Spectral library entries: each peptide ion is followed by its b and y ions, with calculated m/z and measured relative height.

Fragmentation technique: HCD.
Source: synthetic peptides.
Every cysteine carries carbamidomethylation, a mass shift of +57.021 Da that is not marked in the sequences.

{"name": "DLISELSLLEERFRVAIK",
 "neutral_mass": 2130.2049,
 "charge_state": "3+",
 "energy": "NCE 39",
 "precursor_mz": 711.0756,
 "peaks": [[147.113, 14, "y1"], [229.118, 52, "b2"], [260.197, 6, "y2"], [331.234, 3, "y3"], [342.202, 6, "b3"], [430.302, 3, "y4"], [445.290, 5, "y7 2+"], [509.811, 11, "y8 2+"], [586.404, 2, "y5"], [630.875, 3, "y10 2+"], [687.417, 5, "y11 2+"], [730.933, 17, "y12 2+"], [733.472, 3, "y6"], [787.475, 29, "y13 2+"], [851.996, 20, "y14 2+"], [889.573, 2, "y7"], [895.512, 100, "y15 2+"], [952.054, 32, "y16 2+"]]}

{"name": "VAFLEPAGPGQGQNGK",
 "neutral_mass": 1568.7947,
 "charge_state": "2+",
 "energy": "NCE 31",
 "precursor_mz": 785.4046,
 "peaks": [[147.113, 2, "y1"], [171.113, 8, "b2"], [204.134, 2, "y2"], [318.181, 35, "b3"], [393.199, 2, "y8 2+"], [421.709, 3, "y9 2+"], [431.265, 6, "b4"], [446.236, 1, "y4"], [503.257, 11, "y5"], [505.754, 20, "y11 2+"], [560.308, 4, "b5"], [631.316, 2, "y6"], [688.337, 3, "y7"], [785.390, 27, "y8"], [842.411, 27, "y9"], [913.449, 8, "y10"], [1010.501, 100, "y11"], [1139.544, 11, "y12"], [1252.632, 5, "b13"], [1399.696, 1, "y14"]]}

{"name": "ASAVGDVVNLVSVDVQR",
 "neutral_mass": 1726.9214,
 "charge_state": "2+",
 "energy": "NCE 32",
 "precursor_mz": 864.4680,
 "peaks": [[159.076, 5, "b2"], [175.119, 13, "y1"], [230.114, 22, "b3"], [303.178, 9, "y2"], [329.182, 16, "b4"], [386.203, 3, "b5"], [402.246, 36, "y3"], [501.230, 19, "b6"], [517.273, 30, "y4"], [600.299, 17, "b7"], [616.341, 14, "y5"], [699.367, 5, "b8"], [700.381, 1, "y13 2+"], [703.373, 90, "y6"], [785.433, 3, "y15 2+"], [802.442, 76, "y7"], [813.410, 3, "b9"], [915.526, 33, "y8"], [926.494, 8, "b10"], [1025.563, 2, "b11"], [1029.569, 100, "y9"], [1128.637, 99, "y10"], [1227.706, 28, "y11"], [1342.733, 20, "y12"], [1399.754, 79, "y13"], [1498.822, 7, "y14"], [1569.859, 1, "y15"]]}

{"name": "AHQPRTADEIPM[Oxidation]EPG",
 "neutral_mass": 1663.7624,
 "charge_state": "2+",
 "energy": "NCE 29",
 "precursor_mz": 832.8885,
 "peaks": [[173.092, 27, "y2"], [209.103, 13, "b2"], [302.135, 4, "y3"], [337.162, 11, "b3"], [503.739, 4, "b9 2+"], [546.223, 55, "y5"], [560.281, 9, "b10 2+"], [608.807, 6, "b11 2+"], [659.307, 2, "y6"], [682.325, 9, "b12 2+"], [691.363, 1, "b6"], [746.846, 21, "b13 2+"], [877.427, 11, "b8"], [1006.470, 33, "b9"], [1119.554, 100, "b10"], [1328.615, 8, "y12"], [1363.642, 5, "b12"], [1456.674, 3, "y13"], [1492.685, 10, "b13"]]}

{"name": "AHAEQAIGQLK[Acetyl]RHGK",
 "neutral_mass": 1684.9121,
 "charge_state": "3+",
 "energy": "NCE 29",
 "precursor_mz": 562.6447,
 "peaks": [[147.113, 2, "y1"], [204.134, 3, "y2"], [209.103, 39, "b2"], [280.140, 8, "b3"], [341.193, 2, "y3"], [361.185, 1, "b7 2+"], [390.746, 1, "y6 2+"], [409.183, 2, "b4"], [454.775, 1, "y7 2+"], [483.286, 5, "y8 2+"], [497.294, 2, "y4"], [537.242, 3, "b5"], [539.828, 3, "y9 2+"], [575.346, 4, "y10 2+"], [608.279, 6, "b6"], [639.375, 8, "y11 2+"], [667.400, 4, "y5"], [703.897, 20, "y12 2+"], [721.363, 2, "b7"], [739.415, 100, "y13 2+"], [741.900, 1, "b13 2+"], [778.384, 1, "b8"], [780.484, 3, "y6"], [807.945, 1, "y14 2+"], [965.564, 7, "y8"], [1078.648, 1, "y9"]]}

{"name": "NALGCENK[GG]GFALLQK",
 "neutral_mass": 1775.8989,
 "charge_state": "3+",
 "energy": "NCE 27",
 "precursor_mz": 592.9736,
 "peaks": [[147.113, 35, "y1"], [186.087, 100, "b2"], [275.171, 39, "y2"], [299.171, 56, "b3"], [356.193, 2, "b4"], [388.255, 43, "y3"], [501.340, 26, "y4"], [509.806, 5, "y8 2+"], [566.827, 5, "y9 2+"], [572.377, 48, "y5"], [631.349, 40, "y10 2+"], [711.364, 11, "y11 2+"], [739.875, 45, "y12 2+"], [776.466, 75, "y7"], [796.417, 17, "y13 2+"], [1018.604, 6, "y8"], [1132.647, 6, "y9"]]}

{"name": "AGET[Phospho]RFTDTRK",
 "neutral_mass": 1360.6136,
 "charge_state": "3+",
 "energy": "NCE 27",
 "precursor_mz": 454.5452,
 "peaks": [[129.066, 21, "b2"], [147.113, 9, "y1"], [202.634, 15, "y3 2+"], [258.108, 5, "b3"], [298.115, 6, "b5 2+"], [310.672, 8, "y5 2+"], [404.262, 51, "y3"], [462.257, 14, "y7 2+"], [519.289, 33, "y4"], [552.763, 9, "y8 2+"], [595.224, 6, "b5"], [617.285, 10, "y9 2+"], [620.336, 18, "y5"], [645.796, 100, "y10 2+"], [767.405, 4, "y6"]]}